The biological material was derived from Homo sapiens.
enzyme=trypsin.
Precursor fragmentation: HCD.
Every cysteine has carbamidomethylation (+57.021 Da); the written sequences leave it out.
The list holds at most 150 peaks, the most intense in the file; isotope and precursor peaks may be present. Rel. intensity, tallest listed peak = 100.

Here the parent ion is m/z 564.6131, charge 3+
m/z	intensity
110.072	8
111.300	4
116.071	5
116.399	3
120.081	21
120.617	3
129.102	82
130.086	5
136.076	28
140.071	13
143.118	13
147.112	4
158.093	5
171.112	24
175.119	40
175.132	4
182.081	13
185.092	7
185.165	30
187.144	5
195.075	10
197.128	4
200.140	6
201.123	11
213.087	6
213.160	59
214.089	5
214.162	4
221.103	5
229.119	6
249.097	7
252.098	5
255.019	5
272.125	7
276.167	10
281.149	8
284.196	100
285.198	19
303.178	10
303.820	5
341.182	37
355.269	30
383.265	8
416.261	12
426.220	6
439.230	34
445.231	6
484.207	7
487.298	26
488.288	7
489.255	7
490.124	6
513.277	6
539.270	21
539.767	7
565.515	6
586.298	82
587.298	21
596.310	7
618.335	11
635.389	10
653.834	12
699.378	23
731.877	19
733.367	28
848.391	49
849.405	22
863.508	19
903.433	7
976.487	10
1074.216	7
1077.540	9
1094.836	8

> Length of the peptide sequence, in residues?
15 residues in total.

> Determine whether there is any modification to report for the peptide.
Yes: deamidation on N10.

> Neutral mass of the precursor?
M = (m/z − 1.00728) × 3 = 1690.817 Da.

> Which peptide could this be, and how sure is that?
ETGVDLTKDN[Deamidated]MALQR
How sure: secure

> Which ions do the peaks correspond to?
ion	m/z
y(1)-NH3	158.093
y(1)	175.119
b(2)-H2O	213.087
int(GVD)	272.125
y(2)	303.178
y(3)	416.261
b(5)-H2O	484.207
y(4)	487.298
y(9)²⁺	539.270
y(9)²⁺ 13C	539.767
y(5)	618.335
y(6)	733.367
y(7)	848.391
y(8)	976.487
y(9)	1077.540

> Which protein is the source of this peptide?
Stress-70 protein, mitochondrial (HSPA9, P38646), residues 293 to 307.